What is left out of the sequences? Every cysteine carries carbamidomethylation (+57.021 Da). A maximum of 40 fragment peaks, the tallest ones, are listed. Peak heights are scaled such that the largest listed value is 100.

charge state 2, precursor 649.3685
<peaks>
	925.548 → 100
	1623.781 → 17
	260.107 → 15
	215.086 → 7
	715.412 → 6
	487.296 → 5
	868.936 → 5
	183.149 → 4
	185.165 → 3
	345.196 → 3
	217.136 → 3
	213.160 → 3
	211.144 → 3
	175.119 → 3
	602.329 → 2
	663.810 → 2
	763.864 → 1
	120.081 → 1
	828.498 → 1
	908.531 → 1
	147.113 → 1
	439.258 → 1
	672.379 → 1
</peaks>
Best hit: GAMIPLLDLAQR
Reliability: very high, 99%
Molecular formula: C57H100N16O16S
Precursor mass error: +0.0 ppm
Intensity explained: 74%
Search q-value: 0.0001
Order taken from the database: G1-M3, L9-Q11
Peak identities: y1 = 175.12, int IP-CO = 183.15, int IP = 211.14, b3 = 260.11, int PLLD = 439.26, y4 = 487.30, y5 = 602.33, y6 = 715.41, y7 = 828.50, y8 = 925.55

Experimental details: The study's record names Spodoptera frugiperda and Trichoplusia ni. Sample details: strain: High Five; material: cells; extract: tryptic peptides, high pH reversed-phase prefractionated; method: MaxQuant Andromeda peak list, HCD FTMS. The sample was digested using trypsin. The software merged each recognised isotope cluster into one peak at charge 1.